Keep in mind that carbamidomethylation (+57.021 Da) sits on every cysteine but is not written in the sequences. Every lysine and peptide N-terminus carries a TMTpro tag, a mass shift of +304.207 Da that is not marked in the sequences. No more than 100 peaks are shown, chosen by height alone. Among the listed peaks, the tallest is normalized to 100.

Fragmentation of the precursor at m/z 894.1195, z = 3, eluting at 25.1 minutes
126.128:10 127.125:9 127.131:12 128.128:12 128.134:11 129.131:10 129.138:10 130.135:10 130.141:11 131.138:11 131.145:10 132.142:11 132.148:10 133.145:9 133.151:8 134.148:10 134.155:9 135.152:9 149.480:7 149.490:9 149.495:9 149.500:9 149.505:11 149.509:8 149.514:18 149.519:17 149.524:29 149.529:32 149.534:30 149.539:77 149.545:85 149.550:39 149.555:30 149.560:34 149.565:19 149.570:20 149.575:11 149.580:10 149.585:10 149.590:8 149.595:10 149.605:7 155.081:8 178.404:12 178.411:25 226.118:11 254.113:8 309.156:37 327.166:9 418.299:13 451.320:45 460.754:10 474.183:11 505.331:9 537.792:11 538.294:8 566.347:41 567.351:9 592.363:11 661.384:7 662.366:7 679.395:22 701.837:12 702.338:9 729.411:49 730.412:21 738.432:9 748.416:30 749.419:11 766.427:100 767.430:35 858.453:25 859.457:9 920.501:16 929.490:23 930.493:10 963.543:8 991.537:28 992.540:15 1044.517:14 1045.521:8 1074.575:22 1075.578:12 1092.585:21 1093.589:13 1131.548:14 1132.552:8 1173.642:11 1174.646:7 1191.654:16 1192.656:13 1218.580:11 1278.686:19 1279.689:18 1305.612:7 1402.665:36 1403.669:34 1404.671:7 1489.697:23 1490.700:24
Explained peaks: 451.320 is y1 +K, 566.347 is y2 +D, 729.411 is y3 +Y, 858.453 is y4 +E, 929.490 is y5 +A, 1044.517 is y6 +D, 1131.548 is y7 +S, 1218.580 is y8 +S, 1305.612 is y9 +S, 1402.665 is y10 +P, 701.837 is y10²⁺, 1489.697 is y11 +S, 418.299 is b1 +L, 505.331 is b2 +S, 592.363 is b3 +S, 679.395 is b4 +S, 766.427 is b5 +S, 920.501 is b7 +PG, 991.537 is b8 +A, 1092.585 is b9 +T, 1191.654 is b10 +V, 1278.686 is b11 +S, 661.384 is b4-H2O, 748.416 is b5-H2O, 1074.575 is b9-H2O, 1173.642 is b10-H2O, 738.432 is a5, 963.543 is a8, 155.081 is int. PG, 226.118 is int. PGA, 327.166 is int. PGAT, 474.183 is int. PSSSD, 126.128 is tag reporter, 127.125 is tag reporter, 127.131 is tag reporter, 128.128 is tag reporter, 128.134 is tag reporter, 129.131 is tag reporter, 129.138 is tag reporter, 130.135 is tag reporter, 130.141 is tag reporter, 131.138 is tag reporter, 131.145 is tag reporter, 132.142 is tag reporter, 132.148 is tag reporter, 133.145 is tag reporter, 133.151 is tag reporter, 134.148 is tag reporter, 134.155 is tag reporter, 135.152 is tag reporter, 567.351 is y2 iso1, 702.338 is y10²⁺ iso1, 730.412 is y3 iso1, 749.419 is b5-H2O iso1, 767.430 is b5 iso1, 859.457 is y4 iso1, 930.493 is y5 iso1, 992.540 is b8 iso1, 1045.521 is y6 iso1, 1075.578 is b9-H2O iso1, 1093.589 is b9 iso1, 1132.552 is y7 iso1, 1174.646 is b10-H2O iso1, 1192.656 is b10 iso1, 1279.689 is b11 iso1, 1403.669 is y10 iso1, 1404.671 is y10 iso2, 1490.700 is y11 iso1
Plausible peptides:
* LSSSSPGATVSPSSSDAEYDK, high
Mods: only the fixed ones; Precursor error: -0.2 ppm; Backbone bonds with an ion: 19 of 20; Organism: Homo sapiens; Precursor neutral mass: 2679.337 Da

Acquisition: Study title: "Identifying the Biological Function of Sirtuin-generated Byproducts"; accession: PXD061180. Taxonomy: Homo sapiens. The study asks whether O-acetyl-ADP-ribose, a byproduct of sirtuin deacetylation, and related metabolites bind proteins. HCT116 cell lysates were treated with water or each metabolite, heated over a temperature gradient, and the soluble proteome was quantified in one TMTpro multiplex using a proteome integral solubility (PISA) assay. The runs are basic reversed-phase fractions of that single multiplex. Proteins were digested with trypsin. These are HCD spectra acquired on Orbitrap Fusion Lumos.